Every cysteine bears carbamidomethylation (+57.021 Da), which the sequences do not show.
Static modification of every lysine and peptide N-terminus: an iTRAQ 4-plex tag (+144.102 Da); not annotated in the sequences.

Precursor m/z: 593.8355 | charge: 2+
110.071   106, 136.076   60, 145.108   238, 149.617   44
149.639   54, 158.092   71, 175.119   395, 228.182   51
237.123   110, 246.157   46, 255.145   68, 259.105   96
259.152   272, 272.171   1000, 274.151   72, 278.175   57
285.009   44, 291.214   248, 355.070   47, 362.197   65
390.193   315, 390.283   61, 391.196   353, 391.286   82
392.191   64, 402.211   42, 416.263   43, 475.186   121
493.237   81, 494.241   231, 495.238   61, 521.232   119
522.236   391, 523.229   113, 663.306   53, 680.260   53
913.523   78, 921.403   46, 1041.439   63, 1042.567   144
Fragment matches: 175.12 = y(1), 416.26 = y(3), 913.52 = y(7), 274.15 = b(1), 402.21 = b(2), 158.09 = y(1)-17, 246.16 = a(1), 145.11 = whole tag
Peptide call: EQLQQQLR
Match probability: 0.90
Other possibilities: none found
Mods: only the fixed ones; Molecular formula: C47[13C]3H87N16[15N]O16; Precursor error: -2.0 ppm; Matched intensity: 17%; Bonds covered: 4 of 7; Protein: Schlafen-like protein 1 (Slfnl1, Q8BHW9); Location: 391-398; Species: Mus musculus; Observed mass: 1185.656 Da; Stretches of unproven order: L3-Q5, Q6-L7

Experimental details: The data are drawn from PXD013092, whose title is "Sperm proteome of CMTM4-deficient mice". The sample was taken from Mus musculus. Experimental condition: material: sperm; itraq mix: Cmtm4 knockout and wild type. The digesting enzyme was trypsin. Source instrument: Q Exactive.